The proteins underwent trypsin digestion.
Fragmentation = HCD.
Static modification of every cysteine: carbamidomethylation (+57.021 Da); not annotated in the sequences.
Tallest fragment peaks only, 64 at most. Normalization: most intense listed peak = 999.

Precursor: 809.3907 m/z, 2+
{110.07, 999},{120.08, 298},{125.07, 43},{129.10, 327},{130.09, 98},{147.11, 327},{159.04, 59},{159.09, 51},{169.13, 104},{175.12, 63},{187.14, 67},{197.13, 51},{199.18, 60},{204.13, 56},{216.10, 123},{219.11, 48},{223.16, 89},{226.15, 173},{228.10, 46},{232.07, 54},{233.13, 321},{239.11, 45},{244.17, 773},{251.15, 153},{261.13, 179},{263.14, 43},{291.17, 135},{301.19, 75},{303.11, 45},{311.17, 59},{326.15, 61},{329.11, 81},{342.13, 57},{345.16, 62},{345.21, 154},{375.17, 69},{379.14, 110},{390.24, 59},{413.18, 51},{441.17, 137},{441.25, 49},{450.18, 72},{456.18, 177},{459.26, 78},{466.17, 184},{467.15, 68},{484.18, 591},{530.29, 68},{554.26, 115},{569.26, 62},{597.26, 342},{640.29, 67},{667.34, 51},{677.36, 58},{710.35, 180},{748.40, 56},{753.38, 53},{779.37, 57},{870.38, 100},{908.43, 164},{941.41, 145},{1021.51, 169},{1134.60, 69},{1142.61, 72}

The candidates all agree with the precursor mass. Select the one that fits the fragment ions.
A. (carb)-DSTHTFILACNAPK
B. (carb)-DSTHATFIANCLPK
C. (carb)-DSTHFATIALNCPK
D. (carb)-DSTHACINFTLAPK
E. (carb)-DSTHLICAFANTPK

E ((carb)-DSTHLICAFANTPK).

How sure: 99%
Interpreted peaks: immonium H = 110.07, y2 = 244.17, b4 = 484.18, b5 = 597.26, y1-18 = 129.10, y1 = 147.11, immonium F = 120.08, b4-18 = 466.17, b6 = 710.35, a4 = 456.18, y2-18 = 226.15, y9 = 1021.51, y8 = 908.43, y3 = 345.21, internal HL = 251.15, b8 = 941.41, internal NT = 216.10, internal CAF = 379.14, b7 = 870.38, y1-17 = 130.09, internal HL-28 = 223.16, b3-18 = 329.11, y4 = 459.26, internal CAFA = 450.18, y10 = 1134.60, y5 = 530.29, internal ICA = 345.16, internal STH = 326.15, b1 = 159.04, y6 = 677.36, y7 = 748.40, internal CA = 232.07, y4-18 = 441.25, internal AF = 219.11, internal TH = 239.11